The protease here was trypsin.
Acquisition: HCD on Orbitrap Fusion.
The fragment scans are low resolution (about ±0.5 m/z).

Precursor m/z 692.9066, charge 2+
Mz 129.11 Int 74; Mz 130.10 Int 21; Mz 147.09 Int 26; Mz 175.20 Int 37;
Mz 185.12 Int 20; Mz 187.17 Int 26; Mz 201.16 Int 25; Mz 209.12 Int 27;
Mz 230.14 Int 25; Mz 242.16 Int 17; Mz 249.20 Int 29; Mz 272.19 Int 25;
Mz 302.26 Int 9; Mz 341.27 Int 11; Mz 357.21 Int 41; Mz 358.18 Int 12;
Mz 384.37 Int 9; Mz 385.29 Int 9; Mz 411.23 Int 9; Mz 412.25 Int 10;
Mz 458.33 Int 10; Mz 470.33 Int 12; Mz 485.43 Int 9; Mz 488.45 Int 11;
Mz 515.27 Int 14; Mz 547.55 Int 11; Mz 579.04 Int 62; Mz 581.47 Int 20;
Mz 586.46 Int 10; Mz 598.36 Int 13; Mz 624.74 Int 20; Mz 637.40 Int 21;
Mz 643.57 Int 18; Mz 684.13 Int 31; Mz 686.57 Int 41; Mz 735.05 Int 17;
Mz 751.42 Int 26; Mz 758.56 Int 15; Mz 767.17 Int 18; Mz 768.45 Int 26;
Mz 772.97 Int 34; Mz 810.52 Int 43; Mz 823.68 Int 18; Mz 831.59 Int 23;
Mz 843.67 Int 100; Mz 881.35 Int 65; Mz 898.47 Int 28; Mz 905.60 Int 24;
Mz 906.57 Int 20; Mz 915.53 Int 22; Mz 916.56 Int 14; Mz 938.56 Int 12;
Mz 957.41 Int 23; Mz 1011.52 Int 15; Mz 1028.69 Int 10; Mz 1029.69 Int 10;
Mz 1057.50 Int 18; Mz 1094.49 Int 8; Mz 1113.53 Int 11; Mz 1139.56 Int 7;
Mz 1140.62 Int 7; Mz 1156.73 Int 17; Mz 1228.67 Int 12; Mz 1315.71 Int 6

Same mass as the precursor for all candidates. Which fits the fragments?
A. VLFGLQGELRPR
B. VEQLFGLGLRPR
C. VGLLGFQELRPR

Choice B (VEQLFGLGLRPR).

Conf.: almost certain
Fragment matches: y1 +R 175.20 | y2 +P 272.19 | y5 +GLR 598.36 | y7 +GL 768.45 | y8 +F 915.53 | y8^2+ 458.33 | y9 +L 1028.69 | y10 +Q 1156.73 | y10^2+ 579.04 | y11^2+ +E 643.57 | b3 +VEQ 357.21 | b4 +L 470.33 | b9 957.41 | b10 +R 1113.53 | y3-NH3 411.23 | y7-NH3 751.42 | y8-NH3 898.47 | y10-NH3 1139.56 | a2 201.16 | parent-H2O^2+ 684.13 | b3 isotope 358.18 | y8 isotope 916.56